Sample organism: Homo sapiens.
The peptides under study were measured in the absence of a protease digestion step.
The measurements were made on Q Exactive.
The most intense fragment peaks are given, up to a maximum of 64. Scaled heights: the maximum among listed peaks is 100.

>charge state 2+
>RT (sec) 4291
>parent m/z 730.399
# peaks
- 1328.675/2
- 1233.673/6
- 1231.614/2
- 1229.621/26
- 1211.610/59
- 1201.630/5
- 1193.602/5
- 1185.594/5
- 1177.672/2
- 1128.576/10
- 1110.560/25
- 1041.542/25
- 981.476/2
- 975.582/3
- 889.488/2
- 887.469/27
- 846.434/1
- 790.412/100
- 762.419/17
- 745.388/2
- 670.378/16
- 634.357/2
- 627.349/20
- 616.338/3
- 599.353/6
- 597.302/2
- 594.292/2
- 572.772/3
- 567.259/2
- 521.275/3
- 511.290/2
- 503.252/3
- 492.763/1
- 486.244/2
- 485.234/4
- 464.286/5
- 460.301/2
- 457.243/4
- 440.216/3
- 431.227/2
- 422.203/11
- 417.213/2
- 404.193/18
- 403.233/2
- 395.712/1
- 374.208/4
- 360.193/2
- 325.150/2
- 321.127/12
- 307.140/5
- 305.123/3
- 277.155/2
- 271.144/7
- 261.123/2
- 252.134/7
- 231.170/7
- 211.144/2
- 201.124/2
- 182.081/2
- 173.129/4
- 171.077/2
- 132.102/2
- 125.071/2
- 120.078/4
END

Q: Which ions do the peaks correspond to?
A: 132.102: y1, 231.170: y2, 670.378: y7, 261.123: b2, 360.193: b3, 417.213: b4, 627.349: b6, 790.412: b7, 887.469: b8, 1041.542: b10, 1128.576: b11, 1229.621: b12, 1328.675: b13, 1110.560: b11-H2O, 1211.610: b12-H2O, 599.353: a6, 762.419: a7, 1201.630: a12, 173.129: int TV-CO, 201.124: int TV, 211.144: int PI, 252.134: int PPG, 277.155: int IY, 374.208: int PIY, 431.227: int GPIY, 440.216: int PPGST, 464.286: int PVGPI

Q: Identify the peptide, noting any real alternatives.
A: YPVGPIYPPGSTVL (prob. 85%); or PYVGPIYPPGSTVL (prob. 15%)

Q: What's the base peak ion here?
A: m/z 790.412, ion b7, the first 7 residues (YPVGPIY), charge 1+.

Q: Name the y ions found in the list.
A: y1, y2 and y7.